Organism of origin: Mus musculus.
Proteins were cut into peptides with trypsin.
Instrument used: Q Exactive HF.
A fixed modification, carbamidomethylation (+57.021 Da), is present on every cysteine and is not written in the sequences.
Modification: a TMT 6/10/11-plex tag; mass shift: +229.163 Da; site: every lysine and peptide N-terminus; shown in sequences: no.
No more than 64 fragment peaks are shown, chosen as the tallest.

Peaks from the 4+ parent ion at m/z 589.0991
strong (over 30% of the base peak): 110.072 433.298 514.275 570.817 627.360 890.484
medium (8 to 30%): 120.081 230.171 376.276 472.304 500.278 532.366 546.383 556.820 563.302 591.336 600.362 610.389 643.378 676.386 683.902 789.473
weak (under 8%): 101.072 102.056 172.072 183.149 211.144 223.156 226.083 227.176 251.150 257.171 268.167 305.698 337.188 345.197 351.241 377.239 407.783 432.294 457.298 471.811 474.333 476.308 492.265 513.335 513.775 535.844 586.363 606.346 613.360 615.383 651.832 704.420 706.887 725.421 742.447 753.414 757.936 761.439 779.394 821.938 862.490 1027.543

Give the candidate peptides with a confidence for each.
DFVLGEHLLLVGNQGVGK - 99%

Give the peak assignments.
101.072 [immonium Q], 102.056 [immonium E], 110.072 [immonium H], 120.081 [immonium F], 172.072 [GN internal], 223.156 [HL-28 internal], 227.176 [LL internal], 230.171 [intact tag], 251.150 [HL internal], 345.197 [b1], 376.276 [y1], 433.298 [y2], 492.265 [b2], 514.275 [b7^2], 532.366 [y3], 570.817 [b8^2], 591.336 [b3], 627.360 [b9^2], 683.902 [b10^2], 704.420 [b4], 761.439 [b5], 862.490 [a6], 890.484 [b6], 1027.543 [b7]

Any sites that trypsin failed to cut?
Missed sites: 0.

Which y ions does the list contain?
y1, y2 and y3.

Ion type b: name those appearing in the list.
b1, b2, b3, b4, b5, b6, b7, b8, b9 and b10.

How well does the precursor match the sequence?
Calculation gives m/z 589.0966, hence an error of +4.3 ppm.